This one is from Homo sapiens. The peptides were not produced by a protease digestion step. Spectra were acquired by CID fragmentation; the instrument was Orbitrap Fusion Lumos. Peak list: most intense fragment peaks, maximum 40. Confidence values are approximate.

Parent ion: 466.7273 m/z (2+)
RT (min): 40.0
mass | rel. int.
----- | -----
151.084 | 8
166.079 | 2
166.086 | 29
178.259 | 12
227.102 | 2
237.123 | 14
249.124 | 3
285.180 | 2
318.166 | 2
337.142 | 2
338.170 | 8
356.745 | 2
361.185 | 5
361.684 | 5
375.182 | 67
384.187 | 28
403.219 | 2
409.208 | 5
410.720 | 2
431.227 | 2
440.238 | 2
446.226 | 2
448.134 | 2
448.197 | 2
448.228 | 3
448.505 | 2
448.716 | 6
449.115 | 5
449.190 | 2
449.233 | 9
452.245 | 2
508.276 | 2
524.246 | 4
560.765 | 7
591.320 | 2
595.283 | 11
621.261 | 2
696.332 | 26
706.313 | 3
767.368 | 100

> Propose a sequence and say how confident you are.
HGTEVATAF
Confidence: 99%
Alternative assignments: n/a

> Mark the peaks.
b8 = 767.37; b8-H2O^2+ = 375.18; y1 = 166.09; b8^2+ = 384.19; b7 = 696.33; y2 = 237.12; b6 = 595.28; y3 = 338.17; y4 = 409.21; b5 = 524.25; y5 = 508.28

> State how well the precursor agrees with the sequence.
The deviation from the calculated m/z of 466.7272 is +0.1 ppm.

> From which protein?
Rho family-interacting cell polarization regulator 2 (RIPOR2, Q9Y4F9), residues 1060 to 1068.

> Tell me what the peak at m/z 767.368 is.
mz=767.368; ion=b8; description=the first 8 residues (HGTEVATA), charge 1+

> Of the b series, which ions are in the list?
b5, b6, b7 and b8.